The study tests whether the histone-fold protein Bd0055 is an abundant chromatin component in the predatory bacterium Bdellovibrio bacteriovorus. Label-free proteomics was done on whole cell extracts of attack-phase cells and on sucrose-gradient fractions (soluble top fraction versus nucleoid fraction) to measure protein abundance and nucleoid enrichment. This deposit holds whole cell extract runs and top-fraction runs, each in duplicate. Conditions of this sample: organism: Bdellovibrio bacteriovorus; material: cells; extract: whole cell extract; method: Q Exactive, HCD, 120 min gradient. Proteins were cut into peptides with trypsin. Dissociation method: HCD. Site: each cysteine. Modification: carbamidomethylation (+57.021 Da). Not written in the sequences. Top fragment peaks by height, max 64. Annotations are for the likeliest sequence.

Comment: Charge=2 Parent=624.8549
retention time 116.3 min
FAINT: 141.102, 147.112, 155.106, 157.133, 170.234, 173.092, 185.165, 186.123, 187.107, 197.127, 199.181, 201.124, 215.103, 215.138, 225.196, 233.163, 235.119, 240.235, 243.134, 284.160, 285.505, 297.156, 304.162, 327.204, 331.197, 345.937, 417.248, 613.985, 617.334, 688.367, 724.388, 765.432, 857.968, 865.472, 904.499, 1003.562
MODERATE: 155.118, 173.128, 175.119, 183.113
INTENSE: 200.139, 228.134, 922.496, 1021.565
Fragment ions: 175.119 (y1 +R); 304.162 (y2 +E); 417.248 (y3 +L); 865.472 (y7); 922.496 (y8 +G); 1021.565 (y9 +V); 228.134 (b2 +NI); 327.204 (b3 +V); 904.499 (y8-18); 1003.562 (y9-18); 200.139 (a2); 173.128 (internal-SL-28); 183.113 (internal-SL-18); 201.124 (internal-SL); 215.138 (internal-LE-28); 243.134 (internal-LE)
Proposed peptides:
#1 NIVGTSLFLER (90%)
Modifications: none
Molecular formula: C56H93N15O17
Mass error: +6.3 ppm
Backbone bonds with an ion: 6 of 10
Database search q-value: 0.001
From protein: tRNA pseudouridine synthase A (truA, Q6MQH6)
Observed mass: 1247.695 Da